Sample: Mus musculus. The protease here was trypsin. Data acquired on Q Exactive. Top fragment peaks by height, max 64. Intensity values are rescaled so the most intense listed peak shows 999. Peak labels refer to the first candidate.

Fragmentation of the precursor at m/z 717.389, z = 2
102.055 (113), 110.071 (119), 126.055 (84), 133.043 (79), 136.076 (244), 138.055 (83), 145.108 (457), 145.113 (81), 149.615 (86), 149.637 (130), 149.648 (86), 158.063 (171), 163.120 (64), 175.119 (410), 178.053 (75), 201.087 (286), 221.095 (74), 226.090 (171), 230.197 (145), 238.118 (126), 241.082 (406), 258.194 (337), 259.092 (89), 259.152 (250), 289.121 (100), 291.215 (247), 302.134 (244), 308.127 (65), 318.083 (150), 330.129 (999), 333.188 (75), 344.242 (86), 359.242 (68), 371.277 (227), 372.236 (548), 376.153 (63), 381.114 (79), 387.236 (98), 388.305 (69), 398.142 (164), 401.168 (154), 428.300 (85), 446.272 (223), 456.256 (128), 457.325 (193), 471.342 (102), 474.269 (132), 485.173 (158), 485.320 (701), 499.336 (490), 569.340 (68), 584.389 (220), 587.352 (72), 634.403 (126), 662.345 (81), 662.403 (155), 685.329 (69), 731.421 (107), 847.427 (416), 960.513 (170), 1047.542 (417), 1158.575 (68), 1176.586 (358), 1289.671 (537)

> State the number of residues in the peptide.
12 residues in total.

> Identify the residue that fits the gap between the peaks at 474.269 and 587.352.
Gap of 113.083 observed, consistent with residue mass 113.084 for leucine or isoleucine (L/I).

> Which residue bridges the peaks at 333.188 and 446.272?
The difference is 113.084, which corresponds to leucine or isoleucine (L/I), residue mass 113.084.

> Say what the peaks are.
- y1 +R, 175.119
- y3 +AS, 333.188
- y4 +L, 446.272
- y6 +SE, 662.345
- y8 +GQ, 847.427
- y9 +L, 960.513
- y10 +S, 1047.542
- y11 +E, 1176.586
- b1 +[iTRAQ4plex]-L, 258.194
- b2 +E, 387.236
- b3 +S, 474.269
- b4 +L, 587.352
- y11-H2O, 1158.575
- b3-H2O, 456.256
- b4-H2O, 569.340
- a1, 230.197
- a2, 359.242
- Imm-E, 102.055
- whole tag, 145.108

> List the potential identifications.
  [iTRAQ4plex]-LESLGQSELASR (near certain, 99%)

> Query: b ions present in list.
b1, b2, b3 and b4.

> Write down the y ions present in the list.
y1, y3, y4, y6, y8, y9, y10 and y11.

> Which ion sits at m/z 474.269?
That's b3 at m/z 474.269, in other words the first 3 residues (LES), charge 1+.